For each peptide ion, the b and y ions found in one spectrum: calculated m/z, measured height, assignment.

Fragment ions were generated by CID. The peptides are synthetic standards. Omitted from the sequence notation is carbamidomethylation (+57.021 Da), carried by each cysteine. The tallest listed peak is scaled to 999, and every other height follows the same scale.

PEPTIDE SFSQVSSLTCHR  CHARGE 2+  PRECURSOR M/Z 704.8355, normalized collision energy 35
860.4043 | 999 y7+;
587.7853 | 440 y10++;
573.2562 | 320 y4+;
959.4727 | 320 y8+;
773.3723 | 280 y6+;
686.3403 | 240 y5+;
472.2085 | 150 y3+;
549.2667 | 110 b5+;
544.2693 | 60 y9++;
1174.5634 | 60 y10+;
235.1077 | 50 b2+;
450.1983 | 50 b4+;
1087.5312 | 50 y9+;
1234.5521 | 50 b11+;
312.1779 | 40 y2+;
661.3195 | 40 y11++;
480.2400 | 30 y8++;
636.2988 | 30 b6+;
836.4149 | 30 b8+;
322.1397 | 20 b3+;
937.4625 | 20 b9+;
617.7797 | 10 b11++;
723.3308 | 10 b7+

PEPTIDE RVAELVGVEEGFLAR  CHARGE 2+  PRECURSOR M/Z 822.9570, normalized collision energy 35
563.3300 | 999 y5+;
1082.5841 | 809 b10+;
692.3726 | 709 y6+;
953.5414 | 699 b9+;
1189.6576 | 629 y11+;
977.5051 | 400 y9+;
1470.7952 | 350 b14+;
456.2565 | 320 b4+;
1488.8057 | 280 y14+;
1286.6740 | 250 b12+;
1076.5735 | 240 y10+;
1139.6055 | 240 b11+;
668.4090 | 230 b6+;
1389.7373 | 210 y13+;
725.4304 | 150 b7+;
1399.7579 | 130 b13+;
569.3406 | 110 b5+;
920.4836 | 100 y8+;
570.3064 | 60 b11++;
1318.7002 | 60 y12+;
327.2139 | 40 b3+;
411.2112 | 40 y7++;
541.7957 | 40 b10++;
824.4988 | 40 b8+;
489.2562 | 30 y9++;
506.3085 | 30 y4+;
700.3826 | 30 b13++;
246.1561 | 20 y2+;
359.2401 | 20 y3+;
412.7531 | 20 b8++;
735.9012 | 20 b14++;
256.1768 | 10 b2+;
477.2744 | 10 b9++;
659.8537 | 10 y12++

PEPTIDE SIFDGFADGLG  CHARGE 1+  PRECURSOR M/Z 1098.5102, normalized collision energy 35
1023.4782 | 999 b10+;
853.3727 | 250 b8+;
898.3941 | 200 y9+;
910.3941 | 150 b9+;
667.3086 | 90 b6+;
738.3457 | 80 b7+;
751.3257 | 50 y8+;
636.2988 | 40 y7+;
463.2187 | 20 b4+;
520.2402 | 20 b5+;
579.2773 | 20 y6+

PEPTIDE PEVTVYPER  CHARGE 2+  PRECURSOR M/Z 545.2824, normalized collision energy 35
564.2776 | 999 y4+;
863.4622 | 809 y7+;
764.3937 | 769 y6+;
526.2871 | 529 b5+;
227.1026 | 480 b2+;
326.1711 | 390 b3+;
401.2143 | 340 y3+;
663.3461 | 340 y5+;
427.2187 | 160 b4+;
689.3505 | 130 b6+;
992.5048 | 110 y8+;
496.7560 | 80 y8++;
432.2347 | 70 y7++;
382.7005 | 40 y6++;
175.1190 | 30 y1+;
282.6425 | 20 y4++;
304.1616 | 20 y2+;
786.4033 | 20 b7+;
915.4458 | 20 b8+

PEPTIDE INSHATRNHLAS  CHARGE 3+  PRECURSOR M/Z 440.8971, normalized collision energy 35
604.3000 | 999 y11++;
547.2785 | 905 y10++;
516.2601 | 848 b9++;
572.8021 | 415 b10++;
399.7145 | 358 y7++;
435.2330 | 321 y8++;
608.3207 | 302 b11++;
503.7625 | 151 y9++;
228.1343 | 94 b2+;
177.0870 | 75 y2+;
427.2299 | 57 y4+;
390.7092 | 19 b7++

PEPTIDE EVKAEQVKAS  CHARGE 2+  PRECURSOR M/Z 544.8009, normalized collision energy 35
492.2797 | 999 b9++;
480.2797 | 629 y9++;
456.7611 | 320 b8++;
430.7455 | 280 y8++;
732.3887 | 230 y7+;
305.1819 | 160 y3+;
532.3090 | 120 y5+;
661.3515 | 110 y6+;
404.2504 | 100 y4+;
784.4199 | 90 b7+;
177.0870 | 80 y2+;
428.2504 | 70 b4+;
860.4836 | 70 y8+;
912.5149 | 40 b8+;
331.1794 | 30 y6++;
685.3515 | 30 b6+;
959.5520 | 30 y9+;
557.2930 | 20 b5+

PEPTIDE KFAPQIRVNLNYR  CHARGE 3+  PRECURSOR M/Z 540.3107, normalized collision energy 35
745.9150 | 999 y12++;
672.3807 | 220 y11++;
636.8622 | 150 y10++;
524.3065 | 20 y8++;
527.8115 | 20 b9++;
467.7645 | 10 y7++;
722.9066 | 10 b12++

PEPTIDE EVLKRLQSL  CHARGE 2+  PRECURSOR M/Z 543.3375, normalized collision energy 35
429.2820 | 999 y7++;
477.7902 | 759 b8++;
616.3777 | 500 y5+;
478.8162 | 470 y8++;
857.5567 | 440 y7+;
744.4727 | 430 y6+;
460.2766 | 240 y4+;
229.1183 | 160 b2+;
219.1339 | 150 y2+;
434.2742 | 130 b7++;
372.7400 | 110 y6++;
470.2973 | 110 b4+;
867.5411 | 110 b7+;
626.3984 | 100 b5+;
739.4825 | 90 b6+;
342.2024 | 30 b3+;
347.1925 | 30 y3+;
954.5731 | 20 b8+;
308.6925 | 10 y5++

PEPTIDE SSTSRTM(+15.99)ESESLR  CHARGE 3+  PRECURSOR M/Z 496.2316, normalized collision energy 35
484.7213 | 999 y8++;
656.7879 | 310 b12++;
606.2879 | 90 y10++;
175.1190 | 30 y1+;
375.2350 | 30 y3+;
591.3097 | 30 y5+;
700.3278 | 30 y12++;
434.1975 | 20 y7++;
448.6925 | 20 b8++;
504.2776 | 20 y4+;
519.2521 | 20 b5+;
556.7299 | 20 b10++;
562.7719 | 20 y9++;
720.3522 | 20 y6+;
384.1713 | 10 b7++